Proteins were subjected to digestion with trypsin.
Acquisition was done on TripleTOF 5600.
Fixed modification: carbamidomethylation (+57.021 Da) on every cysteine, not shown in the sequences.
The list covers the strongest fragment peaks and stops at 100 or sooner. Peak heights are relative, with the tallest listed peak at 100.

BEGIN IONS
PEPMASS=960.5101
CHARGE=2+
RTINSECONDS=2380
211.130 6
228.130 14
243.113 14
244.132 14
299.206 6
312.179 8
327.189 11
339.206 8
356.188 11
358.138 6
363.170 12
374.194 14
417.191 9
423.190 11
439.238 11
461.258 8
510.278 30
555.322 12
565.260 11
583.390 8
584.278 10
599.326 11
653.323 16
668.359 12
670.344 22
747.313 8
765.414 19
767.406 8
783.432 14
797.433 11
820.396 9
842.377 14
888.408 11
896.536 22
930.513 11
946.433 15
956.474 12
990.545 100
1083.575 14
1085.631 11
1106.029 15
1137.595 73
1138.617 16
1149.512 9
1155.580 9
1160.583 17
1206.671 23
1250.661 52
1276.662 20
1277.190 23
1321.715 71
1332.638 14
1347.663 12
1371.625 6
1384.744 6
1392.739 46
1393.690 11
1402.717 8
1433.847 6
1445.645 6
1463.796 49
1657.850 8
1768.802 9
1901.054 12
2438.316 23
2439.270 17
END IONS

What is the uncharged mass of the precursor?
1919.006 Da, i.e. (m/z − 1.00728) × 2.

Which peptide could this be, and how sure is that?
{"NQLTAAALFPLYVNAASR": "99%"}

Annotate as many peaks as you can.
y9 at 990.545, y10 +F at 1137.595, y11 +L at 1250.661, y12 +A at 1321.715, y13 +A at 1392.739, y14 +A at 1463.796, b2 +NQ at 243.113, b3 +L at 356.188, b6 +TAA at 599.326, b7 +A at 670.344, b8 +L at 783.432, b9 +F at 930.513, b13 at 1402.717, y2-H2O at 244.132, b4-H2O at 439.238, b5-H2O at 510.278, b7-NH3 at 653.323, b8-H2O at 765.414, b13-H2O at 1384.744, y10+i at 1138.617

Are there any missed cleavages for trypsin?
Zero missed sites.

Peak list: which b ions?
b2, b3, b6, b7, b8, b9 and b13.

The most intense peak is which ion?
The ion observed at m/z 990.545 is y9. It represents the last 9 residues (PLYVNAASR), charge 1+.